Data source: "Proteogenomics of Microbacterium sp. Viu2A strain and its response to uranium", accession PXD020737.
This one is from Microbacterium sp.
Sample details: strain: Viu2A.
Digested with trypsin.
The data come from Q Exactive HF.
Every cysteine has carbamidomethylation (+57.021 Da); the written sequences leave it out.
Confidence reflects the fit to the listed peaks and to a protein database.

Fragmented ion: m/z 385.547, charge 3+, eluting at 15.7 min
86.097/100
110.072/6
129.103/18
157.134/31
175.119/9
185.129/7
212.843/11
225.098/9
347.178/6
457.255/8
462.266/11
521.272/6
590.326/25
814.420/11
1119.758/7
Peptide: LAGVSHQTVSR
How sure: 99%
Molecular formula: C48H83N17O16 | Calculated monoisotopic mass: 1153.6204 Da | Backbone bonds with an ion: 7 of 10 | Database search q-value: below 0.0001 | Observed mass: 1153.619 Da
Fragment annotation:
86.097: immonium L/I
157.134: a2
590.326: y5
462.266: y4
814.420: y7
175.119: y1
225.098: internal SH
457.255: y8(2+)
185.129: b2
521.272: y10(2+)
110.072: immonium H